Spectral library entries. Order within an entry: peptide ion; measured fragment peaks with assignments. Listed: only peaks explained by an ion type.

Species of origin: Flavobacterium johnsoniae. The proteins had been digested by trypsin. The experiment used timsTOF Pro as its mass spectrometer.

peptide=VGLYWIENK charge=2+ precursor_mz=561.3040
852.424;100 y6
689.366;66 y5
405.249;32 a4
503.275;32 y4
1022.521;20 y8
270.181;18 b3
429.215;10 int(WIE)
433.243;10 b4
965.501;9 y7
Conf.: confident

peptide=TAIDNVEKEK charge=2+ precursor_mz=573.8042
1146.603;100 precursor
861.431;43 y7
974.522;21 y8
564.800;7 precursor-18^2+
533.292;7 y4
523.285;6 y9^2+
515.250;6 b5
487.762;5 y8^2+
844.399;5 y7-17
632.362;5 y5
497.236;4 b5-18
614.315;4 b6
726.317;4 b7-17
746.411;4 y6
1027.543;4 y9-18
515.289;3 y4-18
Conf.: confident

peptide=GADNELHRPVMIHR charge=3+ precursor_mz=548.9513
1644.847;100 precursor
1516.785;76 y12
1045.574;34 y8
1287.707;28 y10
579.838;25 y9^2+
1401.751;24 y11
454.767;21 y7^2+
737.317;9 b7
470.154;7 b5-17
542.940;5 precursor-18^3+
447.217;5 b8^2+
750.386;5 y12-17^2+
752.430;5 y6
556.301;4 y4
Conf.: confident

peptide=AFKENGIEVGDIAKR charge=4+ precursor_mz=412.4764
659.383;100 y6
374.251;40 y3
758.450;25 y7
487.337;24 y4
602.353;16 y5
647.314;11 b6
303.209;9 y2
887.489;8 y8
1057.607;8 y10
760.404;7 b7
357.224;7 y3-17
258.143;6 int(KE)
Conf.: confident

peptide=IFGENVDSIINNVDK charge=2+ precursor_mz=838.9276
1563.780;100 y14
1230.626;81 y11
1416.696;49 y13
1018.525;42 y9 M+1
1017.526;33 y9
902.505;31 y8
262.143;29 y2
702.374;26 y6
708.849;23 y13^2+
475.250;20 y4
1071.536;18 b10-17
589.292;16 y5
685.361;16 y6-17
Conf.: confident